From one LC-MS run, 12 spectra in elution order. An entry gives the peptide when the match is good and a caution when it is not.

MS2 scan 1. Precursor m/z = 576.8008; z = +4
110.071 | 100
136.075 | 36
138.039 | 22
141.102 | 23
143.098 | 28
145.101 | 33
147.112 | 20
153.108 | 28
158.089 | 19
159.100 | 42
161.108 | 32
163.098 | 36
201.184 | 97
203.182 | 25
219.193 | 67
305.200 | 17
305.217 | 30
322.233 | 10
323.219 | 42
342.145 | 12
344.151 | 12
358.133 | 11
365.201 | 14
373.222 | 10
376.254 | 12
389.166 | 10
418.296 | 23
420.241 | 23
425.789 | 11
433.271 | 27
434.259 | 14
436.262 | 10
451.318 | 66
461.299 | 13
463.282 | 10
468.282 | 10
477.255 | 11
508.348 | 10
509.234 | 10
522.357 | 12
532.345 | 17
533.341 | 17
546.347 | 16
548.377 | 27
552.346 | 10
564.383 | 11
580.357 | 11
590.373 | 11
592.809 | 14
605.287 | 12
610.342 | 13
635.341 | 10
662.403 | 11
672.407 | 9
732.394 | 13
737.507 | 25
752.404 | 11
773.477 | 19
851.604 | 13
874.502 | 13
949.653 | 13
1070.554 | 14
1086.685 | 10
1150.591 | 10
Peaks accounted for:
m/z 110.071: imm H
m/z 418.296: b1+
m/z 451.318: y1+
m/z 532.345: b2+
m/z 548.377: y2+
m/z 592.809: b8++
m/z 732.394: b11-H2O++
m/z 773.477: b5+
m/z 1070.554: b7+
What it could be: {"(+304.21)-LNLAGHC(+57.02)NTVPNC(+57.02)PK(+304.21) with an M+1 precursor": 0.60, "(+304.21)-LNLAGHC(+57.02)NTVPN(+0.98)C(+57.02)PK(+304.21)": 0.35, "(+304.21)-LNLAGHC(+57.02)N(+0.98)TVPNC(+57.02)PK(+304.21)": 0.05}
Observed mass: 2303.174 Da (M+1 peak)

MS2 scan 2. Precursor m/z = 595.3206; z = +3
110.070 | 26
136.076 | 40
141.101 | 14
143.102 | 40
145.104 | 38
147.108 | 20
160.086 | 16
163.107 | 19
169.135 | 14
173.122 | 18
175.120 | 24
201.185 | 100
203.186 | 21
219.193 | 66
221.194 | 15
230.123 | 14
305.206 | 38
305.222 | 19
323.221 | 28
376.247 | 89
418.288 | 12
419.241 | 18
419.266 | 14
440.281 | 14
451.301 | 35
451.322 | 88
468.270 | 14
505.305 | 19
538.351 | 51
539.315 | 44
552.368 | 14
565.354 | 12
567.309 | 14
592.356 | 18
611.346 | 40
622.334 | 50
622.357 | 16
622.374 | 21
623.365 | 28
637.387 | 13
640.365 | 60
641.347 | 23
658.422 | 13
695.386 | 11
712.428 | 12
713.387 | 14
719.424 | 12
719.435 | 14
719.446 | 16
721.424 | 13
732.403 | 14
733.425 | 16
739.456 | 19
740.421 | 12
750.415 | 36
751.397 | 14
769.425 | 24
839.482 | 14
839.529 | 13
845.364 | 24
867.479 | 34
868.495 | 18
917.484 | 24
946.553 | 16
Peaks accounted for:
m/z 136.076: imm Y
m/z 376.247: b1+
m/z 451.322: y1+
m/z 539.315: b2+
m/z 611.346: y2+
m/z 622.357: b3-H2O+
m/z 623.365: b3-H2O+ 13C
m/z 640.365: b3+
m/z 721.424: b4-H2O+
m/z 751.397: y4-H2O+
m/z 769.425: y4+
m/z 867.479: b5+
What it could be: {"(+304.21)-AYTVQFGTC(+57.02)K(+304.21) with an M+1 precursor": 0.85}
Mods: an iTRAQ 8-plex tag on the N-terminus, carbamidomethylation on C9 and an iTRAQ 8-plex tag on K10 | Formula: C66[13C]14H127N19[15N]2O22S | Calculated monoisotopic mass: 1781.9596 Da | Observed mass: 1782.940 Da (M+1 peak)

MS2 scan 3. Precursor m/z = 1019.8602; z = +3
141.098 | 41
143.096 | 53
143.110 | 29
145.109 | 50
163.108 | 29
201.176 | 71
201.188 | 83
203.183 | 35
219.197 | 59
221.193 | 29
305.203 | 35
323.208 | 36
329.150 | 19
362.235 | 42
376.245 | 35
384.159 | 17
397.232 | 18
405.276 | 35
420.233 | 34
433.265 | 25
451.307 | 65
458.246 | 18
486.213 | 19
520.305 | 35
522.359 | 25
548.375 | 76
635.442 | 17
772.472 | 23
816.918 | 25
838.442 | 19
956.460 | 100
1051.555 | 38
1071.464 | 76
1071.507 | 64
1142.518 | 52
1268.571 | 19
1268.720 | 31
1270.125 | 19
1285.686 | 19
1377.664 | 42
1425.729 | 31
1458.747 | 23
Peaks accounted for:
m/z 362.235: b1+
m/z 405.276: a2+
m/z 433.265: b2+
m/z 520.305: b3+
m/z 522.359: y2+
m/z 635.442: y3+
m/z 816.918: y13++
m/z 956.460: b7+
m/z 1051.555: y18++
m/z 1071.507: b8+
m/z 1142.518: b9+
m/z 1425.729: b12+
What it could be: {"(+304.21)-GASTGYDN(+0.98)AVALPAGGRGDEEELAK(+304.21)": 0.90}
Mods: an iTRAQ 8-plex tag on the N-terminus, deamidation on N8 and an iTRAQ 8-plex tag on K25 | Formula: C116[13C]14H209N35[15N]2O47 | Calculated monoisotopic mass: 3056.5512 Da | Precursor mass error: +2.5 ppm | Observed mass: 3056.559 Da

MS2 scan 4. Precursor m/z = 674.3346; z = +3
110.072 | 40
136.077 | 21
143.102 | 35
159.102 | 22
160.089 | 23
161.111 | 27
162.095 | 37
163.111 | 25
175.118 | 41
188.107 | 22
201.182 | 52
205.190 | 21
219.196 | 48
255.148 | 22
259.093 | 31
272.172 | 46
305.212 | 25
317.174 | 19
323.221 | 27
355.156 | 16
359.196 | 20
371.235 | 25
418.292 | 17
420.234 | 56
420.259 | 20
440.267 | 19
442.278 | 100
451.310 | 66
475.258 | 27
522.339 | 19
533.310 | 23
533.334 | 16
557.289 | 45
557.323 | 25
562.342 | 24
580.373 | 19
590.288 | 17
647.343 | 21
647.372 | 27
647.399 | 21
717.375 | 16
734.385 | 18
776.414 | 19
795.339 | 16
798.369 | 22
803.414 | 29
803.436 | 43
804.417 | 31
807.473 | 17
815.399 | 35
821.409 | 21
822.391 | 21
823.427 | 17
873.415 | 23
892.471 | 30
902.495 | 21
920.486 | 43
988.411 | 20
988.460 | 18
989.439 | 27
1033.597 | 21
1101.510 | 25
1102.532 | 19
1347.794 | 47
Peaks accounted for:
m/z 175.118: y1+
m/z 255.148: y2-NH3+
m/z 272.172: y2+
m/z 305.212: intact tag
m/z 371.235: y3+
m/z 420.234: b1+
m/z 442.278: y4+
m/z 647.372: b3+
m/z 717.375: b4-NH3+
m/z 734.385: b4+
m/z 803.414: b5-H2O+
m/z 804.417: b5-NH3+
m/z 873.415: y8+
m/z 902.495: b6-H2O+
m/z 920.486: b6+
m/z 1033.597: b7+
m/z 1101.510: y10+
What it could be: {"(+304.21)-DLNSSVLDNSDN(+0.98)AVPR": 0.90, "(+304.21)-DLNSSVLDN(+0.98)SDNAVPR": 0.10}
Mods: an iTRAQ 8-plex tag on the N-terminus and deamidation on N12 | Formula: C76[13C]7H137N24[15N]O33 | Calculated monoisotopic mass: 2020.0016 Da | Precursor mass error: -9.7 ppm | Observed mass: 2019.982 Da

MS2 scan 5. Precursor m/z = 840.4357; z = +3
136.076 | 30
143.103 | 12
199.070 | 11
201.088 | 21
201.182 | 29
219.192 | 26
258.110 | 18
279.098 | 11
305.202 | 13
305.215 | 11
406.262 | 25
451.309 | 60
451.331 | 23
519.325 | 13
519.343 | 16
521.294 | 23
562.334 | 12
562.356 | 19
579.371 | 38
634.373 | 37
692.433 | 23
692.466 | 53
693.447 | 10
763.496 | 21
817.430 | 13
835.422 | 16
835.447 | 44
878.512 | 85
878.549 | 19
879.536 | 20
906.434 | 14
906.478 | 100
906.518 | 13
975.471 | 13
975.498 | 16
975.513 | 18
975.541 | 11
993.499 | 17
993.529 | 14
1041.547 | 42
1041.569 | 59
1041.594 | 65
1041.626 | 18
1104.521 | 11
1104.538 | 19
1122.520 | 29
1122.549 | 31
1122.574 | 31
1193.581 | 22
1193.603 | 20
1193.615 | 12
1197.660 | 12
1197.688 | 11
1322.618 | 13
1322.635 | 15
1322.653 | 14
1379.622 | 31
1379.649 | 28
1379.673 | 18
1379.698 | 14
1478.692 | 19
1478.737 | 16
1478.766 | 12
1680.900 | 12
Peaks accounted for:
m/z 136.076: imm Y
m/z 201.088: int(EA)
m/z 258.110: int(AEG)
m/z 279.098: int(YN(+0.98))
m/z 406.262: b1+
m/z 451.309: y1+
m/z 519.343: b2+
m/z 521.294: y6++
m/z 562.356: y2-NH3+
m/z 579.371: y2+
m/z 634.373: b3+
m/z 692.466: y3+
m/z 763.496: y4+
m/z 817.430: b5-H2O+
m/z 835.447: b5+
m/z 878.512: y5+
m/z 906.478: b6+
m/z 975.498: b7-H2O+
m/z 993.529: b7+
m/z 1041.594: y6+
m/z 1104.538: b8-H2O+
m/z 1122.549: b8+
m/z 1193.603: b9+
m/z 1197.688: y8+
m/z 1322.635: b10+
m/z 1379.649: b11+
m/z 1478.737: b12+
What it could be: {"(+304.21)-TIDSNASEAEGVYN(+0.98)ALQK(+304.21)": 0.99}
Mods: an iTRAQ 8-plex tag on the N-terminus, deamidation on N14 and an iTRAQ 8-plex tag on K18 | Formula: C94[13C]14H175N27[15N]2O39 | Calculated monoisotopic mass: 2518.3012 Da | Precursor mass error: -6.3 ppm | Observed mass: 2518.285 Da

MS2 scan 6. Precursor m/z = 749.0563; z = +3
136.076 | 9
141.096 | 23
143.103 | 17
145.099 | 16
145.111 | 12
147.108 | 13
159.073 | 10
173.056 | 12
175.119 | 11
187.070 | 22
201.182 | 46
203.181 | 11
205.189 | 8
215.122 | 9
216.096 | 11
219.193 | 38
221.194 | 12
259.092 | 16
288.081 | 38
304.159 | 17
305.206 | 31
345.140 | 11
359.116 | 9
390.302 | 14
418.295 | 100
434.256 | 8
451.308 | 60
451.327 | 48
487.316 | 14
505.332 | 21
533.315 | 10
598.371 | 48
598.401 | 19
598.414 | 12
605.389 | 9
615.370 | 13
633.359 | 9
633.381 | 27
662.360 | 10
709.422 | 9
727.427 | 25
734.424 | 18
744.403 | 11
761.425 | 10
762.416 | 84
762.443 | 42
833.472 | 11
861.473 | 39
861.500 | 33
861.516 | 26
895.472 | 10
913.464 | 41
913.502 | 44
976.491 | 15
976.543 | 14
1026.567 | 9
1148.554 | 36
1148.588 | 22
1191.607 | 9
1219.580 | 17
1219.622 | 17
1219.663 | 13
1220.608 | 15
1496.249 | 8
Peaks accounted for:
m/z 345.140: int(SQE)
m/z 390.302: a1+
m/z 418.295: b1+
m/z 451.327: y1+
m/z 487.316: b2-H2O+
m/z 505.332: b2+
m/z 598.401: y2+
m/z 605.389: a3+
m/z 615.370: b3-H2O+
m/z 633.381: b3+
m/z 709.422: y3-H2O+
m/z 727.427: y3+
m/z 762.443: b4+
m/z 861.500: b5+
m/z 895.472: y5-H2O+
m/z 913.502: y5+
m/z 976.543: b6+
m/z 1026.567: y6+
m/z 1148.588: b8+
m/z 1219.622: b9+
What it could be: {"(+304.21)-ISQEVN(+0.98)GDALGEEFK(+304.21)": 0.99}
Mods: an iTRAQ 8-plex tag on the N-terminus, deamidation on N6 and an iTRAQ 8-plex tag on K15 | Formula: C84[13C]14H157N23[15N]2O34 | Calculated monoisotopic mass: 2244.1735 Da | Precursor mass error: -11.8 ppm | Observed mass: 2244.147 Da

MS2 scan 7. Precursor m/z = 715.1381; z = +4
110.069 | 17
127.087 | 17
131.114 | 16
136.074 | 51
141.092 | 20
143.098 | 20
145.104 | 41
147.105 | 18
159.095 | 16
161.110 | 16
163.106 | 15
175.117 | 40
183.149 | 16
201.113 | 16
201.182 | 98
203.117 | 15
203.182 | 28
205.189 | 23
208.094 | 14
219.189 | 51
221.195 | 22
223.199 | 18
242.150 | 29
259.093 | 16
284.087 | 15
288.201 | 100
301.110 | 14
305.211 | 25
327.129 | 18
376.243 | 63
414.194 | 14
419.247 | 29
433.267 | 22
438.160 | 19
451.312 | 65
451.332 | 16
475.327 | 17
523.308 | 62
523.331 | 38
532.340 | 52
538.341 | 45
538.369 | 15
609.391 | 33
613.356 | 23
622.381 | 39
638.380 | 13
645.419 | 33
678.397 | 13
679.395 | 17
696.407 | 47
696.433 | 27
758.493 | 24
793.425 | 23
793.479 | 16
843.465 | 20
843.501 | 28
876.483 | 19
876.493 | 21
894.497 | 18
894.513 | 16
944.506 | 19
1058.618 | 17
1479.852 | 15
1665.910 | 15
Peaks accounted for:
m/z 136.074: imm Y
m/z 175.117: y1+
m/z 288.201: y2+
m/z 305.211: intact tag
m/z 376.243: b1+
m/z 523.308: b2+
m/z 523.331: y6++
m/z 613.356: y5+
m/z 622.381: b3+
m/z 679.395: b4+
m/z 876.493: b6-H2O+
m/z 894.497: b6+
m/z 1479.852: y10+
m/z 1665.910: y12+
What it could be: {"(+304.21)-AFVGNTIGQAN(+0.98)GVYDK(+304.21)PLDLR": 0.80, "(+304.21)-AFVGNTIGQANGVYDK(+304.21)PLDLR with an M+1 precursor": 0.10}
Observed mass: 2856.523 Da

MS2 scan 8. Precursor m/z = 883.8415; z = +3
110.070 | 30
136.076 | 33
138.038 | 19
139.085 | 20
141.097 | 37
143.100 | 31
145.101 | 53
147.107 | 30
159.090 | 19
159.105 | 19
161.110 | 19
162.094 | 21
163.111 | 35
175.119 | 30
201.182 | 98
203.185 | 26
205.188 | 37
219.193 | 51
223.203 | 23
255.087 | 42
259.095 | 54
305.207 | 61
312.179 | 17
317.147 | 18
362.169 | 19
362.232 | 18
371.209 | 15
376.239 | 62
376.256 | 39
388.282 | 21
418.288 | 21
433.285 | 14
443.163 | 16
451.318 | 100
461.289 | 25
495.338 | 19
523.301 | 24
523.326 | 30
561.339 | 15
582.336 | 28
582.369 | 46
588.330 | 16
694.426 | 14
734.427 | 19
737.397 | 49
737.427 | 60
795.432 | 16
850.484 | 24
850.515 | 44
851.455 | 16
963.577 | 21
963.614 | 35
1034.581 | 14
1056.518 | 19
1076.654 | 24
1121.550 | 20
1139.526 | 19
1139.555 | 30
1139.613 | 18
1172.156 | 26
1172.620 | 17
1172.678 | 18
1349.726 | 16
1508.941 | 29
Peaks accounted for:
m/z 362.169: int(FVD)
m/z 376.256: b1+
m/z 451.318: y1+
m/z 523.326: b2+
m/z 582.369: y2+
m/z 737.427: b4+
m/z 850.484: b5+
m/z 963.577: b6+
m/z 1076.654: b7+
m/z 1121.550: y7-H2O+
m/z 1139.555: y7+
m/z 1508.941: b8+
What it could be: {"(+304.21)-AFVDLILK(+304.21)PSEEDMK(+304.21) with an M+2 precursor": 0.99}
Mods: an iTRAQ 8-plex tag on the N-terminus, an iTRAQ 8-plex tag on K8 and an iTRAQ 8-plex tag on K15 | Formula: C99[13C]21H199N26[15N]3O34S | Calculated monoisotopic mass: 2646.5071 Da | Observed mass: 2648.503 Da (M+2 peak)

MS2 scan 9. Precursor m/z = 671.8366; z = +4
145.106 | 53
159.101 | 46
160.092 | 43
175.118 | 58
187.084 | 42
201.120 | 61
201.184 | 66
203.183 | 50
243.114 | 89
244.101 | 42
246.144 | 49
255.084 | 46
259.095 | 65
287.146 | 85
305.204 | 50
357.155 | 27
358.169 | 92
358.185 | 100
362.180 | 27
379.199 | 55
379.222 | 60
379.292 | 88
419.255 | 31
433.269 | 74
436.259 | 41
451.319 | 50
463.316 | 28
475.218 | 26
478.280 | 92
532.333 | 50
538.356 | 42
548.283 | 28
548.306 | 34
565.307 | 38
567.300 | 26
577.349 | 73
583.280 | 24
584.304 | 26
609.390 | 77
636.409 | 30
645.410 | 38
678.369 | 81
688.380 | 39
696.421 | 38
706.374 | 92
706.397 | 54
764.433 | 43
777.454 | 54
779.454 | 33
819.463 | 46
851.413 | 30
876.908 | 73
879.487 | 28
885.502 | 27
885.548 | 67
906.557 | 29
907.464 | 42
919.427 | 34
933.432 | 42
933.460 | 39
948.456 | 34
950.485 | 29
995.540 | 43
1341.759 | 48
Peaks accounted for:
m/z 175.118: y1+
m/z 362.180: y3-NH3+
m/z 433.269: b1+
m/z 478.280: y4+
m/z 548.306: b2+
m/z 577.349: y5+
m/z 688.380: y6-H2O+
m/z 706.397: y6+
m/z 819.463: y7+
m/z 876.908: b12++
m/z 933.432: b5-NH3+
m/z 933.460: b13++
What it could be: {"(+304.21)-QN(+0.98)DWTRPYVDDGLIEVVGFR": 0.85}
Mods: an iTRAQ 8-plex tag on the N-terminus and deamidation on N2 | Formula: C114[13C]7H182N31[15N]O37 | Calculated monoisotopic mass: 2683.3549 Da | Precursor mass error: -14.0 ppm | Observed mass: 2683.317 Da

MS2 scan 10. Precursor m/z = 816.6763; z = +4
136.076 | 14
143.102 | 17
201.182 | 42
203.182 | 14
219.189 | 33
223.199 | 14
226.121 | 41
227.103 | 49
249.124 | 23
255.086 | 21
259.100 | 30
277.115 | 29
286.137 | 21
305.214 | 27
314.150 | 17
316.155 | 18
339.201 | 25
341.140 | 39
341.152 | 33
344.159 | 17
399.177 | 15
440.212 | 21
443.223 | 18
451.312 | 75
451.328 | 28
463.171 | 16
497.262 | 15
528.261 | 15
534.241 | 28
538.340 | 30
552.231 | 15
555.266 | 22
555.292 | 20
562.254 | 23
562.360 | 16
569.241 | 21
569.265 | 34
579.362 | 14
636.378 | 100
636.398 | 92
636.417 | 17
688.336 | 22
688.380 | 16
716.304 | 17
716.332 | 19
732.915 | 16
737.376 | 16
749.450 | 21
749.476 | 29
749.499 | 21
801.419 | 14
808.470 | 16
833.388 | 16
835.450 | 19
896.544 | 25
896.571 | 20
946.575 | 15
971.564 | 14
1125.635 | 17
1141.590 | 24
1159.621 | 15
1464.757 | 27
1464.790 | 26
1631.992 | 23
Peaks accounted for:
m/z 249.124: a2+
m/z 277.115: b2+
m/z 286.137: int(EGV)
m/z 339.201: int(PQL)
m/z 341.140: int(PEN)
m/z 440.212: int(PENV)
m/z 451.312: y1+
m/z 463.171: b4+
m/z 562.254: b5+
m/z 562.360: y2-NH3+
m/z 579.362: y2+
m/z 636.398: y3+
m/z 732.915: y10++
m/z 749.476: y4+
m/z 833.388: b8+
m/z 896.544: y5+
m/z 1464.790: y10+
What it could be: {"FEEGVIGTPQLTDSLVIPENVEFLGQK(+304.21)": 0.90}
Mods: an iTRAQ 8-plex tag on K27 | Formula: C141[13C]7H235N34[15N]O47 | Calculated monoisotopic mass: 3262.7280 Da | Precursor mass error: -15.9 ppm | Observed mass: 3262.676 Da

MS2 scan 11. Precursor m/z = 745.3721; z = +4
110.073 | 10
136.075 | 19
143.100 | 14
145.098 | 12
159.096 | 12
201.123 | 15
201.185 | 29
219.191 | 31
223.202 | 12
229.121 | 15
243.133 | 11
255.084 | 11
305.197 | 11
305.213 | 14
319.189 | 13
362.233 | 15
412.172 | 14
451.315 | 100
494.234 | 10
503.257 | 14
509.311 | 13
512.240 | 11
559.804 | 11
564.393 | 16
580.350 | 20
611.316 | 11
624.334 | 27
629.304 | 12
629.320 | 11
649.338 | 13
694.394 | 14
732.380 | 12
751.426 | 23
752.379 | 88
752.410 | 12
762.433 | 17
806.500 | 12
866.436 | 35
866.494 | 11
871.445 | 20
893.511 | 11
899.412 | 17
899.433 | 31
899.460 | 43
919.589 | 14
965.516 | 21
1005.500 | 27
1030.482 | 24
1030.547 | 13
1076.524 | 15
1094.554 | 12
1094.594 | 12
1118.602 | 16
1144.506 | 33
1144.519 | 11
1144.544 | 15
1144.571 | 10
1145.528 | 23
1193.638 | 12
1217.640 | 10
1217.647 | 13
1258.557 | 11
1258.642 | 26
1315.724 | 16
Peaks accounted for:
m/z 305.213: intact tag
m/z 362.233: b1+
m/z 451.315: y1+
m/z 509.311: b2+
m/z 580.350: y2+
m/z 624.334: b3+
m/z 694.394: y3+
m/z 751.426: y4+
m/z 752.379: b4+
m/z 866.436: y5+
m/z 899.460: b5+
m/z 965.516: y6+
m/z 1030.482: b6+
m/z 1094.554: y7+
m/z 1144.544: b7+
m/z 1193.638: y8+
What it could be: {"(+304.21)-GFDQFMNLVVDNTVEVN(+0.98)GNEK(+304.21)": 0.95}
Mods: an iTRAQ 8-plex tag on the N-terminus, deamidation on N17 and an iTRAQ 8-plex tag on K21 | Formula: C116[13C]14H204N32[15N]2O43S | Calculated monoisotopic mass: 2977.4953 Da | Precursor mass error: -12.1 ppm | Observed mass: 2977.459 Da

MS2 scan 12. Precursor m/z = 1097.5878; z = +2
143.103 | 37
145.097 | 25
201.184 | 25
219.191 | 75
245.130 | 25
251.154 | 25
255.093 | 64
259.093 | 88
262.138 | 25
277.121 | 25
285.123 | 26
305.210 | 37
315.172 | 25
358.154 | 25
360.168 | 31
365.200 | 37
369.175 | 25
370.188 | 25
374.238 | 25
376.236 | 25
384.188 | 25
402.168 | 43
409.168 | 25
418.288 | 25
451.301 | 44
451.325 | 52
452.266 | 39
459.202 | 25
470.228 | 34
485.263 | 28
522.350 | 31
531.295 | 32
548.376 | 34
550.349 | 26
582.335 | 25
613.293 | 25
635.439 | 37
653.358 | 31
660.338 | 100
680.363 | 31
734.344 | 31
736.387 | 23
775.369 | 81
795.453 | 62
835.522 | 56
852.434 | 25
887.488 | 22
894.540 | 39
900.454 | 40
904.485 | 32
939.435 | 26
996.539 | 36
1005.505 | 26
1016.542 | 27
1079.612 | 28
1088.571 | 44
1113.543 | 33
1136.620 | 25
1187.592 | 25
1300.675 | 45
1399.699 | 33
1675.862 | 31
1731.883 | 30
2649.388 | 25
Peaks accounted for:
m/z 485.263: y9-H2O++
m/z 531.295: y5+
m/z 660.338: y6+
m/z 775.369: y7+
m/z 795.453: b4+
m/z 894.540: b5+
m/z 1187.592: y11+
m/z 1300.675: y12+
What it could be: {"(+304.21)-FTLEVLEAIVN(+0.98)EIGADR": 0.75}
Observed mass: 2193.161 Da

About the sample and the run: The material is from Arachis hypogaea. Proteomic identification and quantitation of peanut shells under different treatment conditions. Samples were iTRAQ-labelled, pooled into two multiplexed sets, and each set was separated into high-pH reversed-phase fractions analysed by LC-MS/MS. The sample: run type: fraction series; material: shell; extract: high-pH reversed-phase peptide fraction; itraq channels: mixed treatment conditions. Cleavage enzyme: trypsin. MS/MS acquired on TripleTOF 5600.